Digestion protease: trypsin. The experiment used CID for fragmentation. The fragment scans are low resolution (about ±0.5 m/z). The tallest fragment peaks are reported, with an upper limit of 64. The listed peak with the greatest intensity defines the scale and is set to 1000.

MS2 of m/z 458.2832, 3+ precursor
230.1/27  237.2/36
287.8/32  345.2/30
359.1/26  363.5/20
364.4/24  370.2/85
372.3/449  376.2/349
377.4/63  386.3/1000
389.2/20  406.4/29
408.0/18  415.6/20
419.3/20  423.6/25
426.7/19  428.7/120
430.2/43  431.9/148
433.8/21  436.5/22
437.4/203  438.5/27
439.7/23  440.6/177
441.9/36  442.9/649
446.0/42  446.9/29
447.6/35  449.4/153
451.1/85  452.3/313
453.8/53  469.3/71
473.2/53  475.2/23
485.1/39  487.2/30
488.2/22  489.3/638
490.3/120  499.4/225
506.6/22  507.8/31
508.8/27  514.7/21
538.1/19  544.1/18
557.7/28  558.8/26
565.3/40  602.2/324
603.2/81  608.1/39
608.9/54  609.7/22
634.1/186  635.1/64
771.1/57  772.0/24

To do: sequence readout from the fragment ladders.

The uncharged mass of the precursor at m/z 458.2832 (3+) is 1371.828 Da.

y series from the C-terminal end, starting value H2O + H+ (19.018):
y1 376.2: +357.2 = K(+229.16)
y2 489.3: +113.1 = L/I
y3 602.2: +112.9 = L/I
From: last y ion; to: whole peptide (MH+); difference: 770.6 = a gap that this step does not resolve

b ions read from the N-terminal end; the starting point is a proton (1.007):
b2 487.2: +486.2 = a gap (could be A + W, or C(+57.02) + P, or E + Q, or R + T, after taking off the terminal +229.16, in either order)
b3 634.1: +146.9 = F
b4 771.1: +137.0 = H
(MH+ - H2O) less the final b ion: 583.7 = a gap that this step does not resolve

From these steps alone: (486.2 Da)FHLLK[TMT6plex]. Any L could be I.

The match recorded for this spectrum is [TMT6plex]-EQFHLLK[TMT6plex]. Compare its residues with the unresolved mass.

[TMT6plex]-EQ weighs 486.264, for the gap of 486.2.
The whole peptide comes to 1371.828 Da, against 1371.828 measured.

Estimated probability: 0.95
Fragment assignments: 370.2 [y4^2], 376.2 [y1], 377.4 [y1 13C], 386.3 [b4^2], 442.9 [b5^2], 452.3 [precursor-H2O^3], 487.2 [b2], 489.3 [y2], 490.3 [y2 13C], 499.4 [b6^2], 602.2 [y3], 603.2 [y3 13C], 634.1 [b3], 635.1 [b3 13C], 771.1 [b4], 772.0 [b4 13C]